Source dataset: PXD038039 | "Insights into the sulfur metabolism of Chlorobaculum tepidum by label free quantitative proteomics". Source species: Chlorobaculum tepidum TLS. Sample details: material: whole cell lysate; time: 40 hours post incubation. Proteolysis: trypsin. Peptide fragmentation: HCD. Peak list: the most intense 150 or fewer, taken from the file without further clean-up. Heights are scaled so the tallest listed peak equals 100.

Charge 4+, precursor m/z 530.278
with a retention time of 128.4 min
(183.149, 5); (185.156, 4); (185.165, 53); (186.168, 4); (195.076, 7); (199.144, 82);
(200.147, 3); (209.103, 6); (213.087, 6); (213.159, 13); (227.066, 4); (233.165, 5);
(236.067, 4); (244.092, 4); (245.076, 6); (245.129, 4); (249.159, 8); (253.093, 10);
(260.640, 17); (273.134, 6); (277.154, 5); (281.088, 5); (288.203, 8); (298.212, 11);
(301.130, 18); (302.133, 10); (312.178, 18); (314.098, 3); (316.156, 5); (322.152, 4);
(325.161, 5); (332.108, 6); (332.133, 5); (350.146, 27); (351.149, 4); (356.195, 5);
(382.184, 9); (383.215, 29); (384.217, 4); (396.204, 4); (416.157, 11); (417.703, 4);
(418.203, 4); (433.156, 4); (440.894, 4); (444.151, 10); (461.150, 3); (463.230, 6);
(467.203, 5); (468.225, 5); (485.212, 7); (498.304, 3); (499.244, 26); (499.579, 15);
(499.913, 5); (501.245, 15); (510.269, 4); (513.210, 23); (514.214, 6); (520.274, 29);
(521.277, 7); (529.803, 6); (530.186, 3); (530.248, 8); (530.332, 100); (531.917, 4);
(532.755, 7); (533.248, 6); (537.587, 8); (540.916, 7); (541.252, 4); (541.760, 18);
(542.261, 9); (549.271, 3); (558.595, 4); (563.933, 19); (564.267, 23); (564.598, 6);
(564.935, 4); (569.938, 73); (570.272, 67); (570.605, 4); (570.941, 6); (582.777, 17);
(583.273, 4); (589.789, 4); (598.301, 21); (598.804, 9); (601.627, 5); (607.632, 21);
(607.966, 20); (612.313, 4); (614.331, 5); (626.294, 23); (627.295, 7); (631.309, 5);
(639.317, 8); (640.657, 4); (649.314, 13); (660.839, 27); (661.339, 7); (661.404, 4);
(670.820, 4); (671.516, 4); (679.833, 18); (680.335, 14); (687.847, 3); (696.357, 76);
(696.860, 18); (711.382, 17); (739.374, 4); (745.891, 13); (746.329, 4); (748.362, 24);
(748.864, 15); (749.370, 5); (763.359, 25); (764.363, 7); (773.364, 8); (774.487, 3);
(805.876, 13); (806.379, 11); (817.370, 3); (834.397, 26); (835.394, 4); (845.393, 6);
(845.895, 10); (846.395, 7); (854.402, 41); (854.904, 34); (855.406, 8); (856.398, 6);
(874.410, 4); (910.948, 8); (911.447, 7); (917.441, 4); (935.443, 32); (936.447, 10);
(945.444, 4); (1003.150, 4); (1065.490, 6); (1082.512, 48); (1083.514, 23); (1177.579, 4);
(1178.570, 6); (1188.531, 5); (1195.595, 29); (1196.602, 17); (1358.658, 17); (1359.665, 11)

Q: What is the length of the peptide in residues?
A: It has 18 residues.

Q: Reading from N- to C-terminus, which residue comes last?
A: Arginine [R].

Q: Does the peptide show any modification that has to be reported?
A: No.

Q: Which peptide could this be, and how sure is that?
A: VVVLPDHYIFTANEHAHR [0.99]

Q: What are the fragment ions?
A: y_2 at 312.178 | y_3 at 383.215 | y_4 at 520.274 | y_4++ at 260.640 | y_5 at 649.314 | y_5++ at 325.161 | y_6 at 763.359 | y_6++ at 382.184 | y_7 at 834.397 | y_7++ at 417.703 | y_8 at 935.443 | y_8++ at 468.225 | y_9 at 1082.512 | y_9++ at 541.760 | y_10 at 1195.595 | y_10++ at 598.301 | y_11 at 1358.658 | y_11++ at 679.833 | y_12++ at 748.362 | y_12+++ at 499.244 | y_13++ at 805.876 | y_13+++ at 537.587 | y_14++ at 854.402 | y_14+++ at 569.938 | y_15++ at 910.948 | y_15+++ at 607.632 | y_16+++ at 640.657 | b_2 at 199.144 | b_3 at 298.212 | y_5-H2O at 631.309 | y_5-H2O++ at 316.156 | y_6-NH3 at 746.329 | y_7-NH3 at 817.370 | y_8-H2O at 917.441 | y_9-NH3 at 1065.490 | y_9-H2O++ at 532.755 | y_9-NH3++ at 533.248 | y_10-H2O at 1177.579 | y_10-NH3 at 1178.570 | y_10-NH3++ at 589.789 | y_14-H2O++ at 845.393 | y_14-NH3++ at 845.895 | int VL-CO at 185.165 | int HA at 209.103 | int PD at 213.087 | int VL at 213.159 | int NE at 244.092 | int YI-CO at 249.159 | int DH at 253.093 | int HY-CO at 273.134 | int YI at 277.154 | int HY at 301.130 | int PDH at 350.146 | int DHY at 416.157 | int LPDH at 463.230 | int PDHY at 513.210 | int PDHYI at 626.294 | int PDHYIF at 773.364 | int VL-CO M+1 at 186.168 | b_2 M+1 at 200.147 | int PDH M+1 at 351.149 | y_3 M+1 at 384.217 | y_7++ M+1 at 418.203 | y_12+++ M+1 at 499.579 | y_12+++ M+2 at 499.913 | int PDHY M+1 at 514.214 | y_4 M+1 at 521.277 | y_9++ M+1 at 542.261 | y_14+++ M+1 at 570.272 | y_14+++ M+2 at 570.605 | y_14+++ M+3 at 570.941 | y_10++ M+1 at 598.804 | y_15+++ M+1 at 607.966 | int PDHYI M+1 at 627.295 | y_11++ M+1 at 680.335 | y_12++ M+1 at 748.864 | y_12++ M+2 at 749.370 | y_6 M+1 at 764.363 | y_13++ M+1 at 806.379 | y_7 M+1 at 835.394 | y_14-NH3++ M+1 at 846.395 | y_14++ M+1 at 854.904 | y_14++ M+2 at 855.406 | y_15++ M+1 at 911.447 | y_8 M+1 at 936.447 | y_9 M+1 at 1083.514 | y_10 M+1 at 1196.602 | y_11 M+1 at 1359.665

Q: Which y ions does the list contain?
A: y2, y3, y4, y5, y6, y7, y8, y9, y10, y11, y12, y13, y14, y15 and y16.

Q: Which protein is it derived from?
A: 3-isopropylmalate dehydratase, large subunit, putative (CT0614, Q8KER8), residues 62 to 79.

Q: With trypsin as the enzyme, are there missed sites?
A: No site was missed.

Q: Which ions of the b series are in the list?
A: b2 and b3.